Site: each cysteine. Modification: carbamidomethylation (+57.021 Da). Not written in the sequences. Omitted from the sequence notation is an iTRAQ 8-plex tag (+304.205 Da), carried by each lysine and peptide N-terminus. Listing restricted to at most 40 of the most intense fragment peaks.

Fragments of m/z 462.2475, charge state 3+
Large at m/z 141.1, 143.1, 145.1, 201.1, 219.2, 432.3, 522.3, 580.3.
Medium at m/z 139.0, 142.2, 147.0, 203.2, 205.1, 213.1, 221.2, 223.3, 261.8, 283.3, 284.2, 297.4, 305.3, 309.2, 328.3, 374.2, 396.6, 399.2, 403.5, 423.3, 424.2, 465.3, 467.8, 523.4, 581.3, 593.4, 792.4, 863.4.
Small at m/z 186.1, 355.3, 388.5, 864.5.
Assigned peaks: 261.8 -> y2 2+; 297.4 -> y3 2+; 396.6 -> b4 2+; 403.5 -> y5 2+; 423.3 -> b5-H2O 2+; 432.3 -> b5 2+; 465.3 -> b1; 467.8 -> b6 2+; 522.3 -> y2; 523.4 -> y2 iso1; 580.3 -> b2; 581.3 -> b2 iso1; 593.4 -> y3; 792.4 -> b4; 863.4 -> b5; 864.5 -> b5 iso1
Suggested sequence: CDPDAAK
Confidence in the match: 0.95
Mass error: -5.1 ppm; Intensity explained: 41%; Bond coverage: 5 of 6; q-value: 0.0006; From protein: inorganic diphosphatase (Ppa1, Q499R7); Residues: 296-302; Stretches of unproven order: P3-D4

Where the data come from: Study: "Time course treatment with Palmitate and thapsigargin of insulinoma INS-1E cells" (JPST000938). Sample source (organism): Rattus rattus. Sample details: material: INS-1E insulinoma cells; strain: INS-1E. Digestion: trypsin. The instrument was LTQ Orbitrap Velos, and the fragmentation method was CID. Fragment tolerance: 0.5 m/z.